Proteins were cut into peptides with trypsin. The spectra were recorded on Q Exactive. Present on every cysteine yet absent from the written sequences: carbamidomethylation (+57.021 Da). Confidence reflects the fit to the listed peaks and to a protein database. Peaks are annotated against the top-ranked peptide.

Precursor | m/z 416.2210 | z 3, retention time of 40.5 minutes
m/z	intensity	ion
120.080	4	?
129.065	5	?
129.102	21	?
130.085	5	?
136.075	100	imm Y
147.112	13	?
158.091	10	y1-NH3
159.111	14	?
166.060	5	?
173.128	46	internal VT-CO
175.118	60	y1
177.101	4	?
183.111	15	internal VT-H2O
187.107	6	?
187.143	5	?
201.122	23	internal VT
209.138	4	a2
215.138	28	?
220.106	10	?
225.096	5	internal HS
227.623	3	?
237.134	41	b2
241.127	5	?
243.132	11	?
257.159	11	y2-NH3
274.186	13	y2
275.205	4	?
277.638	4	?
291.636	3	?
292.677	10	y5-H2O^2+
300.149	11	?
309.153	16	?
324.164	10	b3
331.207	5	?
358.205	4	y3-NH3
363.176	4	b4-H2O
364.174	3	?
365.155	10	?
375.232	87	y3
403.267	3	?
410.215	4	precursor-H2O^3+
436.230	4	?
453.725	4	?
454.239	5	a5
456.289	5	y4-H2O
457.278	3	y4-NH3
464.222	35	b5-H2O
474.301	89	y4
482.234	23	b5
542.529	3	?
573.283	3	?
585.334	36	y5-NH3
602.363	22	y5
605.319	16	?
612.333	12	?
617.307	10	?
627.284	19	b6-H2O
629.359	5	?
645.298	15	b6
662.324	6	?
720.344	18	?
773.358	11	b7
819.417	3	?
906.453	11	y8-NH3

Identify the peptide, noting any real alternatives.
VHSGTYQVTVR (99%)

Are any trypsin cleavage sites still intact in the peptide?
Missed cleavages: none.

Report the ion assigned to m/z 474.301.
The m/z 474.301 peak is y4, meaning the last 4 residues (VTVR), charge 1+.

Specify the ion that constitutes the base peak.
The identity of the m/z 136.075 peak is imm Y: the immonium ion of tyrosine.

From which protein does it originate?
Myosin-binding protein C, cardiac-type (MYBPC3, Q14896, Homo sapiens), residues 1038 to 1048.